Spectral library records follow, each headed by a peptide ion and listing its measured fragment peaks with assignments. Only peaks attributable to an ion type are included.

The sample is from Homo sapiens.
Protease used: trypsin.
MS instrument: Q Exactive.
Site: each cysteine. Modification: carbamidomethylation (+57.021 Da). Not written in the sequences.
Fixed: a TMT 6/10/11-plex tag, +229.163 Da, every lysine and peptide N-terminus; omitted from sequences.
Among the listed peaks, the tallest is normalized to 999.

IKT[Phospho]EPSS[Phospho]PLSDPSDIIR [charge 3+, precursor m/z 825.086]
167.081/37 <internal-PS-H2O>;175.119/229 <y1>;183.149/130 <internal-PL-CO>;185.091/37 <internal-PS>;211.144/66 <internal-PL>;
230.170/549 <whole tag>;271.176/36 <y2-NH3>;288.202/46 <y2>;300.118/124 <internal-SDP>;315.258/86 <a1>;
343.253/83 <b1>;350.759/50 <b2²⁺>;392.277/226 <b3-H3PO4²⁺>;401.286/278 <y3>;413.202/112 <internal-PLSD>;
456.799/272 <b4-H3PO4²⁺>;505.324/73 <b5-H3PO4²⁺>;548.841/41 <b6-H3PO4²⁺>;682.384/48 <y6-H2O>;683.374/39 <y6-NH3>;
700.397/999 <y6>;783.549/44 <b3-H3PO4>;902.458/54 <y8>;912.586/46 <b4-H3PO4>;1112.588/96 <y10>
Confidence: probable, 95%

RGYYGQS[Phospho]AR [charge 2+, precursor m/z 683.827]
112.087/142 <immonium R-NH3>;136.076/168 <immonium Y>;158.092/195 <y1-NH3>;175.119/468 <y1>;230.170/318 <whole tag>;
246.156/185 <y2>;315.177/58 <y3-H3PO4>;386.271/136 <b1>;426.266/83 <b2-NH3>;500.256/70 <y5-H3PO4>;
512.265/64 <b7-H3PO4²⁺>;578.361/76 <a3>;589.329/270 <b3-NH3>;634.838/999 <parent-H3PO4²⁺>;663.321/66 <y6-H3PO4>;
752.393/206 <b4-NH3>;809.414/181 <b5-NH3>;826.445/138 <b5>;883.404/327 <y8-H3PO4>;937.473/48 <b6-NH3>;
1023.522/113 <b7-H3PO4>
Confidence: confident, 99%

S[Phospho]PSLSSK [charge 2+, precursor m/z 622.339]
230.170/999 <whole tag>;369.173/84 <a1>;376.275/236 <y1>;397.168/249 <b1>;463.307/236 <y2>;
483.275/32 <b3-H3PO4>;550.339/360 <y3>;563.243/40 <b3-H2O>;573.349/261 <parent-H3PO4²⁺>;596.360/26 <b4-H3PO4>;
613.334/28 <parent-H2O²⁺>;663.423/157 <y4>;676.323/24 <b4-H2O>;732.445/36 <y5-H2O>;750.454/151 <y5>;
829.495/76 <y6-H2O>;847.506/563 <y6>
Confidence: confident, 99%

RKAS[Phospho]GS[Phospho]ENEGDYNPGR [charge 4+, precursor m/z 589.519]
112.087/80 <immonium R-NH3>;136.075/947 <immonium Y>;155.081/87 <internal-PG>;158.092/164 <y1-NH3>;165.100/81 <y3²⁺>;
175.119/489 <y1>;215.114/101 <y2-NH3>;230.170/226 <whole tag>;232.140/149 <y2>;278.113/67 <internal-YN>;
311.182/71 <y3-H2O>;312.166/485 <y3-NH3>;329.192/999 <y3>;407.786/64 <b3²⁺>;426.209/174 <y4-NH3>;
442.297/161 <b4-H3PO4²⁺>;443.235/380 <y4>;470.807/98 <b5-H3PO4²⁺>;606.298/613 <y5>;721.325/158 <y6>;
778.343/280 <y7>
Confidence: probable, 90%
Other candidates: RKAS[Phospho]GSENEGDY[Phospho]NPGR - unlikely, 5%